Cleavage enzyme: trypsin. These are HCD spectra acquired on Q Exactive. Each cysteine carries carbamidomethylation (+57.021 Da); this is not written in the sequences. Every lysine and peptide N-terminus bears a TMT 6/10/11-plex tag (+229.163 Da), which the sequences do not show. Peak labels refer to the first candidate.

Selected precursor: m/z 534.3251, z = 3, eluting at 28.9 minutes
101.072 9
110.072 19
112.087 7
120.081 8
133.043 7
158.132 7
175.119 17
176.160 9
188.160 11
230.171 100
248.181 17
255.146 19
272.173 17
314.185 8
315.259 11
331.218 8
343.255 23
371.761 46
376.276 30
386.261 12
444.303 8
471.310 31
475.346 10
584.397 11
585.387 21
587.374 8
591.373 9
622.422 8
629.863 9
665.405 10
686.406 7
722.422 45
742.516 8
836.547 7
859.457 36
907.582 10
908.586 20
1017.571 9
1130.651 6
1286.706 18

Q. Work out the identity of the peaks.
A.
- 175.12: y1 +R
- 272.17: y2 +P
- 742.52: y4 +IK
- 371.76: y4^2
- 1017.57: y6 +CD
- 1130.65: y7 +I
- 629.86: y8^2 +Q
- 343.26: b1 +L
- 471.31: b2 +Q
- 584.40: b3 +I
- 859.46: b5 +CD
- 665.41: b7^2 +IK
- 255.15: y2-NH3
- 315.26: a1
- 101.07: immonium Q
- 112.09: immonium R-NH3
- 133.04: immonium C(cam)
- 230.17: intact tag

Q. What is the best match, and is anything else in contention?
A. LQICDIKPR [99%]

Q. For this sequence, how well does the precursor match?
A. That is an error of -0.1 ppm, since the calculated m/z is 534.3252.

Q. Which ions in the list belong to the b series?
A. b1, b2, b3, b5 and b7.

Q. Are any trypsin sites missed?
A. There are none.

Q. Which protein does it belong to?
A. Titin (TTN, Q8WZ42), residues 13895 to 13903.